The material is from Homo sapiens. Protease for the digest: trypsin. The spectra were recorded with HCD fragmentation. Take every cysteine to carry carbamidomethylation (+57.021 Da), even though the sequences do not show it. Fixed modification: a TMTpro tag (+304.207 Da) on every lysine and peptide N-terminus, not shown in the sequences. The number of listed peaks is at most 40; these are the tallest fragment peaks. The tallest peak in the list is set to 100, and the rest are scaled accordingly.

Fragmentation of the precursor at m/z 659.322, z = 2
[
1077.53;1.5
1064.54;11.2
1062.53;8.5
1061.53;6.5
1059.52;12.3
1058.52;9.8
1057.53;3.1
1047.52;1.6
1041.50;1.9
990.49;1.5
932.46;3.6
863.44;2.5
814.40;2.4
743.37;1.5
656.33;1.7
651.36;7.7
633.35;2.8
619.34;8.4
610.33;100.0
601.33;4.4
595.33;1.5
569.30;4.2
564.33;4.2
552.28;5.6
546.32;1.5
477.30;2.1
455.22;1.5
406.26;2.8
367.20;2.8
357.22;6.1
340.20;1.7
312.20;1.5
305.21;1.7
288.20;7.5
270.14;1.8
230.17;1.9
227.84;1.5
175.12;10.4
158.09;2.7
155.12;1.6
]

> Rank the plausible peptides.
TASSPDS(ph)LR
Probability: 99%

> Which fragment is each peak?
158.09 -> y1-NH3 | 175.12 -> y1 | 288.20 -> y2 | 305.21 -> whole tag | 357.22 -> y3-H3PO4 | 406.26 -> b1 | 477.30 -> b2 | 546.32 -> b3-H2O | 564.33 -> b3 | 569.30 -> y5-H3PO4 | 610.33 -> precursor-H3PO4²⁺ | 633.35 -> b4-H2O | 651.36 -> b4 | 656.33 -> y6-H3PO4 | 743.37 -> y7-H3PO4 | 814.40 -> y8-H3PO4 | 863.44 -> b6 | 932.46 -> b7-H3PO4

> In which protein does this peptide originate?
Plexin-A1 (PLXNA1, Q9UIW2), residues 1629 to 1637; number of other genes with the same peptide: 1.

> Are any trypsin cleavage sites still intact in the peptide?
It has none.

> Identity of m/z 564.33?
m/z 564.33 is assigned as b3, that is, the first 3 residues (TAS), charge 1+.

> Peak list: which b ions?
b1, b2, b3, b4 and b6.